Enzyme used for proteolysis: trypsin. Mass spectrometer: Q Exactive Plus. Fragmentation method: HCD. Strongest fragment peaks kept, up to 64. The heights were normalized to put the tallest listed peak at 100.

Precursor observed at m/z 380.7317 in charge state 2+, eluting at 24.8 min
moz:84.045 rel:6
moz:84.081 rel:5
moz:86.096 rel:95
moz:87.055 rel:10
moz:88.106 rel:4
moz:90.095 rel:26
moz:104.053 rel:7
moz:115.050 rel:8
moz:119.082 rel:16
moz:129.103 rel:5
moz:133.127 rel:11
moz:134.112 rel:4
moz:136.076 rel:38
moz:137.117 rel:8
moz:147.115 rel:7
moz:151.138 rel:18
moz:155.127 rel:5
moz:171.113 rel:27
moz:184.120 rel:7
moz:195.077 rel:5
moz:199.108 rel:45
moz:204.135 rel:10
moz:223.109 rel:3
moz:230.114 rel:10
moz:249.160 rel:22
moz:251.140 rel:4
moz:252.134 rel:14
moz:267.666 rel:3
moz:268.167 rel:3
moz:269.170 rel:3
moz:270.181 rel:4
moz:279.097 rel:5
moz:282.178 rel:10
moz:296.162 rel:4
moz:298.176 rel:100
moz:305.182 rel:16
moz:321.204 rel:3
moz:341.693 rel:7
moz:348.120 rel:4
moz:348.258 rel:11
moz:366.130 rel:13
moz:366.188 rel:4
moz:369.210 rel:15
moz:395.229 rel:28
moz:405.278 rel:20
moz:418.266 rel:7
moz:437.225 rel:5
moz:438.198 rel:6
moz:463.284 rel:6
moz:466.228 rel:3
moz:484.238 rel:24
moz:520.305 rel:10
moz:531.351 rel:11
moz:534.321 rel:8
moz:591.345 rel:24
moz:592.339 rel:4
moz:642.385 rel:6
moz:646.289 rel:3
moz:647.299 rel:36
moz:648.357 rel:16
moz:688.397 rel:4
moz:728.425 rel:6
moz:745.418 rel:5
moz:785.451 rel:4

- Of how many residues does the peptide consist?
  7 residues long.

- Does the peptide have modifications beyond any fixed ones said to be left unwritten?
  No.

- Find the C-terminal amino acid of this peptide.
  Lysine, symbol K.

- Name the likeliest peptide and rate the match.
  {"TQILTGK": 0.98}

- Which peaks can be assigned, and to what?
  Imm-Q-NH3 84.05, Imm-K-NH3 84.08, Imm-L/I 86.10, y1-H2O 129.10, y1 147.12, y2 204.14, b2 230.11, y3 305.18, y6-H2O++ 321.20, y4 418.27, y5 531.35, y6-NH3 642.39

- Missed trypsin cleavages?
  No missed cleavages.

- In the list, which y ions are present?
  y1, y2, y3, y4 and y5.

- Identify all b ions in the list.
  b2.

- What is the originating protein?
  Integral membrane protein 2A (ITM2A, O43736), residues 31 to 37.